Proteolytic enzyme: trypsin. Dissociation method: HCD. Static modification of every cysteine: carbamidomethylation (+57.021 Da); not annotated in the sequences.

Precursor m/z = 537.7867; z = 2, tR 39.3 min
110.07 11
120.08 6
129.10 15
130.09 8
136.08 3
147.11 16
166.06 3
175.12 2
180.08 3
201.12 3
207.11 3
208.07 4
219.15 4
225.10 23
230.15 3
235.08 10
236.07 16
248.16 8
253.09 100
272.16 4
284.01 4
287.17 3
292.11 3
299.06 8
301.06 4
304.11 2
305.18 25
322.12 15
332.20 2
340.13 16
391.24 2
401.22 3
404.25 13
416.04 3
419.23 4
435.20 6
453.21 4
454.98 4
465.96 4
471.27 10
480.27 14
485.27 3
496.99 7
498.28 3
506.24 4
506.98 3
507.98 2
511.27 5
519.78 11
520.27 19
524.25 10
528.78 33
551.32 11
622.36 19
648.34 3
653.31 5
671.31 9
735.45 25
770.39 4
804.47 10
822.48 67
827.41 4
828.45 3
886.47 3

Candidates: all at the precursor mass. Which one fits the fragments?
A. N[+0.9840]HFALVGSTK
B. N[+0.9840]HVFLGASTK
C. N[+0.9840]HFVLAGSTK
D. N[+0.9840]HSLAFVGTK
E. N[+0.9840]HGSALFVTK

Answer: D

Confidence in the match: 99%
Fragment ions:
y1 147.11
y2 248.16
y3 305.18
y4 404.25
y5 551.32
y6 622.36
y7 735.45
y8 822.48
y9++ 480.27
b2 253.09
b3 340.13
b4 453.21
b5 524.25
b6 671.31
b7 770.39
b8 827.41
y1-H2O 129.10
y1-NH3 130.09
y2-H2O 230.15
y3-H2O 287.17
y8-H2O 804.47
y9-H2O++ 471.27
b2-H2O 235.08
b2-NH3 236.07
b3-H2O 322.12
b4-H2O 435.20
b5-H2O 506.24
b6-H2O 653.31
a2 225.10
parent-H2O++ 528.78
SL internal 201.12
SLA internal 272.16
LAF internal 332.20
SLAF internal 419.23
imm(H) 110.07
imm(F) 120.08